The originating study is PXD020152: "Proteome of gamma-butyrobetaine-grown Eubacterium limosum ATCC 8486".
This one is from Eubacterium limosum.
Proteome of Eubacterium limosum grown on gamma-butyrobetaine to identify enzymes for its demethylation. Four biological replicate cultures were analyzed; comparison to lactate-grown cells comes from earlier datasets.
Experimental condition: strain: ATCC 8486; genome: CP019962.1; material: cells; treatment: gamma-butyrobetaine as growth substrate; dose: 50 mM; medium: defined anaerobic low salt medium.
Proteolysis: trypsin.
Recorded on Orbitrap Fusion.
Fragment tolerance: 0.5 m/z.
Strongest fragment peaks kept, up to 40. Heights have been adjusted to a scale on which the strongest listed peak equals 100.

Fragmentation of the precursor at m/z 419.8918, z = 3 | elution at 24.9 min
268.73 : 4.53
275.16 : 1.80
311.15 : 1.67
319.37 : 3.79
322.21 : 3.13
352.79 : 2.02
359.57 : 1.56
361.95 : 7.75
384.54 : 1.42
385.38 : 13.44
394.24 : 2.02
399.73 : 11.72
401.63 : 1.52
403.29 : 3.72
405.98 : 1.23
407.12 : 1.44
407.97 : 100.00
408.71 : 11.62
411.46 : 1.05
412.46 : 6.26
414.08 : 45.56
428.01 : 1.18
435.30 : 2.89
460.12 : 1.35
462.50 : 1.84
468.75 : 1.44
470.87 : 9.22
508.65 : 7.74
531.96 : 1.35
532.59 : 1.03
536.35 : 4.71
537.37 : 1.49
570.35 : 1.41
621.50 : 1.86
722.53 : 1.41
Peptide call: AHIGELTTLM[Oxidation]R
P(correct): 99%
Mods: oxidation on M10
Formula: C53H92N16O17S
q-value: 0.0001
Stretches of unproven order: A1-L6, L9-R11
Peak identities:
ion	m/z
y(3) +LM[Oxidation]R	435.30
y(4) +T	536.35
y(4)^2	268.73
y(5)^2 +T	319.37
b(7)^2	361.95
b(8)^2 +T	412.46
b(7)-H2O^2	352.79
b(8)-H2O^2	403.29
prec-H2O^3	414.08
y(4) isotope	537.37